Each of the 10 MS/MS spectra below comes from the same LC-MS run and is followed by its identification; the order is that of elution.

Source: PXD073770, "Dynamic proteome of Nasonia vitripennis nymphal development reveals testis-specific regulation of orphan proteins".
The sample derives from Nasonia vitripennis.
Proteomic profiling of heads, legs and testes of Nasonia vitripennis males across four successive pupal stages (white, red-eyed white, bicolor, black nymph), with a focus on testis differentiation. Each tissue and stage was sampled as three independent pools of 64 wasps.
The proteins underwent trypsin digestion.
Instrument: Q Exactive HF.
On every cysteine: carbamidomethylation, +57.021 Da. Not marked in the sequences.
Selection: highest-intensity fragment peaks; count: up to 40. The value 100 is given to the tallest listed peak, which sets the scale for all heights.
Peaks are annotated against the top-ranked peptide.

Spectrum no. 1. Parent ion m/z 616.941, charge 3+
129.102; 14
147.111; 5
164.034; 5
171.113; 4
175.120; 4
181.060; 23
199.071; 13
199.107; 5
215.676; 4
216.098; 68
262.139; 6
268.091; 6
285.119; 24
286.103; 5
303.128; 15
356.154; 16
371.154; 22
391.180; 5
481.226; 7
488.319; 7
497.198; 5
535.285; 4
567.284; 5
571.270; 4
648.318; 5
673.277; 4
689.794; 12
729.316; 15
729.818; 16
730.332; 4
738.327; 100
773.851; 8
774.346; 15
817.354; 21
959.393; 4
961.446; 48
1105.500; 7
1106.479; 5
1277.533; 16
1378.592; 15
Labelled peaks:
* 147.11 = y1 +K
* 262.14 = y2 +D
* 391.18 = y3 +E
* 648.32 = y5 +EK
* 961.45 = y8 +PSE
* 481.23 = y8++
* 1105.50 = y10 +GS
* 1277.53 = y12 +GD
* 1378.59 = y13 +T
* 689.79 = y13++
* 738.33 = y14++ +P
* 773.85 = y15++ +A
* 817.35 = y16++ +S
* 216.10 = b2 +SQ
* 303.13 = b3 +S
* 729.82 = b15++
* 129.10 = y1-H2O
* 729.32 = y14-H2O++
* 199.07 = b2-NH3
* 285.12 = b3-H2O
* 286.10 = b3-NH3
* 356.15 = b4-H2O
* 171.11 = int(PT-CO)
* 199.11 = int(PT)
* 371.15 = int(PTGD)
* 571.27 = int(PSEEK)
Possible peptides:
1. SQSAPTGDGSPSEEKEDK, firm, 99%
Modifications: none; Chemical formula: C73H117N21O35; Calculated mass: 1847.8021 Da

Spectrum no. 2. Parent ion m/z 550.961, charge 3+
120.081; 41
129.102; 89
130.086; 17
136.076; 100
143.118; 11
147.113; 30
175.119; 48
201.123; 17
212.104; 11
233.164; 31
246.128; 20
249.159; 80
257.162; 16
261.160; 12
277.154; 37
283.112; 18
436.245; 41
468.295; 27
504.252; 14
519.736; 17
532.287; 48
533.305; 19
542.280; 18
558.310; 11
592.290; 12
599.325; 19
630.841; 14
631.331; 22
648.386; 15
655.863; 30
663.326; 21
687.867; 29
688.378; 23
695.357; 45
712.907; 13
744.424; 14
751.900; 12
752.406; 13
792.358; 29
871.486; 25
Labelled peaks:
* 175.12 = y1 +R
* 532.29 = y4 +PM(+15.99)I
* 871.49 = y7 +PNK
* 436.25 = y7++
* 631.33 = y10++ +M(+15.99)KD
* 687.87 = y11++ +I
* 277.15 = b2 +YL
* 468.30 = y4-CH4SO
* 599.33 = y10-CH4SO++
* 655.86 = y11-CH4SO++
* 249.16 = a2
* 504.25 = int(IM(+15.99)KD)
* 136.08 = imm Y
Possible peptides:
1. YLIM(+15.99)KDPNKPM(+15.99)IR, good, 90%
Modifications: oxidation on M4 and oxidation on M11; Chemical formula: C73H123N19O20S2; Calculated mass: 1649.8633 Da

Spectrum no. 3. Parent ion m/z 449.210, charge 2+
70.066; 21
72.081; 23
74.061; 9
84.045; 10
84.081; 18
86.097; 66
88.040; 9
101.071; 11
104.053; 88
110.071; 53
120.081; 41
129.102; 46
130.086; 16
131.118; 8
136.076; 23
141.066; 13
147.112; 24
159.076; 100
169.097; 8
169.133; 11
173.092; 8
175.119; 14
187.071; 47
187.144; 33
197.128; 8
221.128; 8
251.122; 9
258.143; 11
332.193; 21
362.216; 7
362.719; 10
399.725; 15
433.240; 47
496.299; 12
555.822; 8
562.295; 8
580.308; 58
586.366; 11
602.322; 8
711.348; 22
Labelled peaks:
* 147.11 = y1 +K
* 332.19 = y3 +GQ
* 433.24 = y4 +T
* 580.31 = y5 +F
* 711.35 = y6 +M
* 187.07 = b2 +DA
* 129.10 = y1-H2O
* 130.09 = y1-NH3
* 258.14 = y2-NH3
* 562.30 = y5-H2O
* 88.04 = a1
* 159.08 = a2
* 74.06 = imm T
* 84.05 = imm Q-NH3
* 84.08 = imm K-NH3
* 101.07 = imm Q
* 104.05 = imm M
* 120.08 = imm F
Possible peptides:
1. DAMFTGQK, firm, 99%
Modifications: none; Chemical formula: C38H60N10O13S; Calculated mass: 896.4062 Da

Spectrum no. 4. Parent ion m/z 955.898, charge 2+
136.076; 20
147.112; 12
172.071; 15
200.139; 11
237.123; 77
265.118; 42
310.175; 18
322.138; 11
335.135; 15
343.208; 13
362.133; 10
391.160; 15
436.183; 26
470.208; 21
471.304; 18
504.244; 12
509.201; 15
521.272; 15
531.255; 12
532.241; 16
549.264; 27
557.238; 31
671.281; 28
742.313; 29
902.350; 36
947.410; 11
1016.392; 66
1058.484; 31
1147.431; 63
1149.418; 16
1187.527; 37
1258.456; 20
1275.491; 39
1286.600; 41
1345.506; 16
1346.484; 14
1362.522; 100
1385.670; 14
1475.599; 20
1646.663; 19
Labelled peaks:
* 147.11 = y1 +K
* 310.18 = y2 +Y
* 470.21 = y3 +C
* 557.24 = y4 +S
* 671.28 = y5 +N
* 742.31 = y6 +A
* 902.35 = y7 +C
* 1016.39 = y8 +N
* 1147.43 = y9 +M
* 1275.49 = y10 +Q
* 1362.52 = y11 +S
* 1475.60 = y12 +L
* 1646.66 = y14 +GN
* 265.12 = b2 +TY
* 322.14 = b3 +G
* 436.18 = b4 +N
* 549.26 = b5 +L
* 1258.46 = y10-NH3
* 1345.51 = y11-NH3
* 531.26 = b5-H2O
* 532.24 = b5-NH3
* 237.12 = a2
* 521.27 = a5
* 172.07 = int(GN)
* 335.14 = int(YGN)
* 136.08 = imm Y
Possible peptides:
1. TYGNLSQMNCANSCYK, firm, 99%
Modifications: only the fixed ones; Chemical formula: C77H119N23O28S3; Calculated mass: 1909.7757 Da

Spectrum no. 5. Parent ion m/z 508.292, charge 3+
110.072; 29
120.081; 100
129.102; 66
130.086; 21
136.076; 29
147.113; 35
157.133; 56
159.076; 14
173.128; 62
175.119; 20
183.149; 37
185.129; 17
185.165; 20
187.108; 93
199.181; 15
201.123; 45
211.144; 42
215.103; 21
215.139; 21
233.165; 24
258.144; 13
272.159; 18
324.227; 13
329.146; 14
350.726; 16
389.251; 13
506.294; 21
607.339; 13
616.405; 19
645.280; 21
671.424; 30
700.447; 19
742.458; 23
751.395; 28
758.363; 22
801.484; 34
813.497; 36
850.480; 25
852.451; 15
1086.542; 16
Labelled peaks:
* 147.11 = y1 +K
* 506.29 = y5
* 607.34 = y6 +T
* 751.40 = y8 +GS
* 1086.54 = y11 +SFT
* 211.14 = b2 +IP
* 324.23 = b3 +L
* 129.10 = y1-H2O
* 130.09 = y1-NH3
* 183.15 = a2
* 120.08 = imm F
Possible peptides:
1. IPLISFTGSTSSGKK, good, 90%
Modifications: none; Chemical formula: C68H115N17O22; Calculated mass: 1521.8403 Da

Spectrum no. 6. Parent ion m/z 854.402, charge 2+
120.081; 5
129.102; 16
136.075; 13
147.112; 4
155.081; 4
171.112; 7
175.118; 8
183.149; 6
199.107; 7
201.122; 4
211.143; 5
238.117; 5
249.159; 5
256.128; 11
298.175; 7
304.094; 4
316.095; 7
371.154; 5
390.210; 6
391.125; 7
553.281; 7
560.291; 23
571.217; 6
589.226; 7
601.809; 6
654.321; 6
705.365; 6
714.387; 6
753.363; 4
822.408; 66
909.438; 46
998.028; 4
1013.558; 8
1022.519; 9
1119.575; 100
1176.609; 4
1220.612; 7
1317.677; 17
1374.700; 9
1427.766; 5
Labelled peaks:
* 175.12 = y1 +R
* 390.21 = y3 +TN
* 553.28 = y4 +Y
* 654.32 = y5 +T
* 822.41 = y7 +PA
* 909.44 = y8 +S
* 1022.52 = y9 +L
* 1119.58 = y10 +P
* 560.29 = y10++
* 1220.61 = y11 +T
* 1317.68 = y12 +P
* 1374.70 = y13 +G
* 753.36 = y14++ +M
* 391.13 = b4
* 589.23 = b6 +PT
* 601.81 = y11-H2O++
* 316.10 = b3-H2O
* 571.22 = b6-H2O
* 155.08 = int(GP)
* 171.11 = int(PT-CO)
* 183.15 = int(PL-CO)
* 199.11 = int(PT)
* 201.12 = int(LS)
* 211.14 = int(PL)
* 238.12 = int(GPT-H2O)
* 256.13 = int(GPT)
* 298.18 = int(PLS)
* 136.08 = imm Y
Possible peptides:
1. DSMGPTPLSPATYTNR, firm, 99%
Modifications: none; Chemical formula: C72H114N20O26S; Calculated mass: 1706.7934 Da

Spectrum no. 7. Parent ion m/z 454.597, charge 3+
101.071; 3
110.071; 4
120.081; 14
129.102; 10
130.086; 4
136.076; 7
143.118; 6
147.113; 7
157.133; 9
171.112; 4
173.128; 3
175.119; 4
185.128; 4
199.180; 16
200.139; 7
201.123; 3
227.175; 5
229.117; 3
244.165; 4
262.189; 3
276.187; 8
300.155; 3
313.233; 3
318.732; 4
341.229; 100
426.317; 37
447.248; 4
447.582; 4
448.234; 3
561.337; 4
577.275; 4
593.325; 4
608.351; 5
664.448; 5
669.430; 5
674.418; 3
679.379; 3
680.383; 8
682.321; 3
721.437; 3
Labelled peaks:
* 147.11 = y1 +K
* 608.35 = y5
* 721.44 = y6 +I
* 171.11 = b2 +VA
* 129.10 = y1-H2O
* 130.09 = y1-NH3
* 143.12 = a2
* 136.08 = imm Y
Possible peptides:
1. VALDLEIAAYRK, good, 90%
Modifications: none; Chemical formula: C62H104N16O18; Calculated mass: 1360.7715 Da

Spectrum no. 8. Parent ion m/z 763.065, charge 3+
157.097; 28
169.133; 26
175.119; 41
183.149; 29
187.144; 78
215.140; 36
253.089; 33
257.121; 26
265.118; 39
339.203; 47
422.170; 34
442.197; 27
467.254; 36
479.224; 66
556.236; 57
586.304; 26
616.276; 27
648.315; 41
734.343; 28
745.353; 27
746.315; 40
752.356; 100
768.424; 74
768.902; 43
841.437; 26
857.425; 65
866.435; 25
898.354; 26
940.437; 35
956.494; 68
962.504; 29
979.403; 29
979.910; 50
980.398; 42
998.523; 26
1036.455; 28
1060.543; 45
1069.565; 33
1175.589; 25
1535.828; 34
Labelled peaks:
* 479.22 = y4
* 616.28 = y5 +H
* 857.43 = y7 +IQ
* 956.49 = y8 +V
* 1069.57 = y9 +L
* 1535.83 = y13
* 768.42 = y13++
* 442.20 = b4
* 556.24 = b5 +N
* 752.36 = b7 +PV
* 962.50 = b9 +PI
* 734.34 = b7-H2O
* 157.10 = a2
* 339.20 = int(PIQ)
Possible peptides:
1. SPQENPVPIQQLVIQHPEHP, good, 90%
Modifications: none; Chemical formula: C102H159N29O31; Calculated mass: 2286.1757 Da

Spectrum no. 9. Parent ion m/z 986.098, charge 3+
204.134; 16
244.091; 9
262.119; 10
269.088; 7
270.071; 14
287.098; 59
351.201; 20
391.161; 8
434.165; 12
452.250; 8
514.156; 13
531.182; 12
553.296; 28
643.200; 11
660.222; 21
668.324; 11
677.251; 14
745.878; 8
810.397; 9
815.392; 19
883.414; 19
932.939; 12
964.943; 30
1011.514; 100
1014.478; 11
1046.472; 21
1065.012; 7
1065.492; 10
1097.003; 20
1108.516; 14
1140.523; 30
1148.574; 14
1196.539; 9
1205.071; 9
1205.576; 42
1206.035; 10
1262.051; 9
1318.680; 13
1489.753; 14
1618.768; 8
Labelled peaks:
* 204.13 = y2 +GK
* 351.20 = y3 +F
* 452.25 = y4 +T
* 553.30 = y5 +T
* 668.32 = y6 +D
* 815.39 = y7 +F
* 1011.51 = y9 +PV
* 1148.57 = y10 +H
* 1318.68 = y12 +LG
* 1489.75 = y14 +GN
* 1618.77 = y15 +E
* 883.41 = y16++ +M(+15.99)
* 964.94 = y17++ +Y
* 1046.47 = y18++ +Y
* 1097.00 = y19++ +T
* 1140.52 = y20++ +S
* 1262.05 = y22++ +NE
* 287.10 = b3 +NGD
* 434.17 = b4 +F
* 677.25 = b6 +NE
* 932.94 = y17-CH4SO++
* 1014.48 = y18-CH4SO++
* 1108.52 = y20-CH4SO++
* 1196.54 = y21-NH3++
* 269.09 = b3-H2O
* 270.07 = b3-NH3
* 531.18 = b5-NH3
* 660.22 = b6-NH3
* 244.09 = int(NE)
* 262.12 = int(FN)
* 391.16 = int(FNE)
Possible peptides:
1. NGDFNESTYYM(+15.99)EGNLGHPVFDTTFGK, firm, 99%
Modifications: oxidation on M11; Chemical formula: C131H182N32O45S; Calculated mass: 2955.2658 Da

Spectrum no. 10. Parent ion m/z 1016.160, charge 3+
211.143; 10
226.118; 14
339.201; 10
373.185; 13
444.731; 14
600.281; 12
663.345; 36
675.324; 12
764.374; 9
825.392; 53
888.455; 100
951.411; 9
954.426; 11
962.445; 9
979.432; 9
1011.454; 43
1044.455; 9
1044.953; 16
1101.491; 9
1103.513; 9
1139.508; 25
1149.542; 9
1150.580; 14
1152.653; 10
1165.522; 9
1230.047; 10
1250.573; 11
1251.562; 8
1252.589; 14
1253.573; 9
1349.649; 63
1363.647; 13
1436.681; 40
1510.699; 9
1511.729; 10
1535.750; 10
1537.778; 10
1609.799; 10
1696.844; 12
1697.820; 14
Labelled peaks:
* 825.39 = y7
* 954.43 = y8 +E
* 1011.45 = y9 +G
* 1139.51 = y10 +Q
* 1252.59 = y11 +I
* 1349.65 = y12 +P
* 675.32 = y12++
* 1436.68 = y13 +S
* 1535.75 = y14 +V
* 600.28 = b6
* 1103.51 = b10
* 1250.57 = b11 +F
* 1363.65 = b12 +I
* 1510.70 = b13 +F
* 1609.80 = b14 +V
* 1696.84 = b15 +S
* 226.12 = b5-H2O++
* 1150.58 = b21-H2O++
* 211.14 = int(PI)
* 339.20 = int(PIQ)
* 373.19 = int(PFQ)
* 764.37 = int(PFQMFI)
Possible peptides:
1. GKPEGMPFQMFIFVSPIQGEPMAYTSR picked at isotope +1, good, 90%
Modifications: none; Chemical formula: C139H209N33O38S3; Calculated mass: 3044.4598 Da